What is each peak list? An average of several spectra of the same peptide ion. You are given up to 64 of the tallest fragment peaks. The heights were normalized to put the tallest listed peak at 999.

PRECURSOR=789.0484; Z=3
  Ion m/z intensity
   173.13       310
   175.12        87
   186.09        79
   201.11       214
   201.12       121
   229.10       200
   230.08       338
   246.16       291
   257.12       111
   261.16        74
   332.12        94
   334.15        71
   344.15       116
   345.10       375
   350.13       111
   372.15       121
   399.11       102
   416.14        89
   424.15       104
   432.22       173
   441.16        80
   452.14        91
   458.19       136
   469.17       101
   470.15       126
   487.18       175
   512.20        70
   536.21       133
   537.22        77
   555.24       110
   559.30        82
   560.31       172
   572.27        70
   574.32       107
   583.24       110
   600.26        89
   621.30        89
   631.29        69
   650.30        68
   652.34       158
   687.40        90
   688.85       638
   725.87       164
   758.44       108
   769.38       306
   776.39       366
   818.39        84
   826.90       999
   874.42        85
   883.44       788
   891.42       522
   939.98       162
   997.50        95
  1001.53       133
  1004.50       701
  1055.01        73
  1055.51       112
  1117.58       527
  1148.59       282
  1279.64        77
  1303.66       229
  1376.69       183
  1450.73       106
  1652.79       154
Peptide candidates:
1. AANDDLLNSF[Deamidated]WLLDSEKGEAR | 99%
Mods: deamidation on F10 | Chemical formula: C103H157N27O37 | Calculated monoisotopic mass: 2364.1234 Da | Source protein: Autonomous glycyl radical cofactor (grcA, P68066) | Protein positions: 10-30 | Protein's organism: Escherichia coli | Stretches of unproven order: A1-N3, N8-F10, S15-E16, G18-E19
Fragment assignments: 175.12 = y1, 186.09 = int(AN), 230.08 = int(ND), 246.16 = y2, 257.12 = b3, 332.12 = int(NSF[Deamidated]-H2O), 344.15 = int(DDL), 345.10 = int(NDD), 350.13 = int(NSF[Deamidated]), 372.15 = b4, 416.14 = int(ANDD), 432.22 = y4, 458.19 = int(NDDL), 469.17 = b5-H2O, 470.15 = b5-NH3, 487.18 = b5, 536.21 = int(NSF[Deamidated]W), 537.22 = int(NSF[Deamidated]W) isotope, 559.30 = y10(2+), 560.31 = y5, 572.27 = a6, 583.24 = b6-NH3, 600.26 = b6, 652.34 = y11(2+), 776.39 = y7, 818.39 = y14-NH3(2+), 826.90 = y14(2+), 883.44 = y15(2+), 891.42 = y8, 939.98 = y16(2+), 997.50 = y17(2+), 1004.50 = y9, 1055.01 = y18(2+), 1055.51 = y18(2+) isotope, 1117.58 = y10, 1303.66 = y11, 1652.79 = y14

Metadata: Sampled organism(s): Escherichia coli. Precursors were fragmented using HCD.